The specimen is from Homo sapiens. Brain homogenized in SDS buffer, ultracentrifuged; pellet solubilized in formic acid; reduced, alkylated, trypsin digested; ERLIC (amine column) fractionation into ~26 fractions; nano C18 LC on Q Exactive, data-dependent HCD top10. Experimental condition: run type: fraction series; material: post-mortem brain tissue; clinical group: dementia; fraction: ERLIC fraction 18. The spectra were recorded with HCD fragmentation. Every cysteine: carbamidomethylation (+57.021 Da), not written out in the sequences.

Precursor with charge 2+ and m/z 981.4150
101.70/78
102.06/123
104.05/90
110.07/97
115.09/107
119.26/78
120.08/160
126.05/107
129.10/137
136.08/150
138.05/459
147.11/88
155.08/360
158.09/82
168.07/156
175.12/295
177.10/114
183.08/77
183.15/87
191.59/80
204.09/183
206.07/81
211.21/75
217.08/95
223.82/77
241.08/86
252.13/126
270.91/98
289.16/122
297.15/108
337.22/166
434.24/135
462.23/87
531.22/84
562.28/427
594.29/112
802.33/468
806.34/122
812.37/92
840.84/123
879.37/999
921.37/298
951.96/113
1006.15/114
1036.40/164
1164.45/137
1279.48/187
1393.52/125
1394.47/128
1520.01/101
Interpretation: GFPGPLNDQDN(deam)EDCINR
Probability correct: 99%
PTMs: deamidation on N11
Monoisotopic mass: 1960.8221 Da
Precursor mass error: -3.4 ppm
Share of listed intensity explained: 54%
Backbone bonds with an ion: 11 of 16
Source protein: Alpha-2-macroglobulin (A2M, P01023)
Ions assigned: 102.06 imm(E) | 120.08 imm(F) | 155.08 internal PG | 158.09 y1-NH3 | 175.12 y1 | 177.10 a2 | 252.13 internal PGP | 289.16 y2 | 562.28 y4 | 594.29 internal PGPLND | 802.33 y13++ | 806.34 y6 | 879.37 y15++ | 921.37 y7 | 1036.40 y8 | 1164.45 y9 | 1279.48 y10 | 1393.52 y11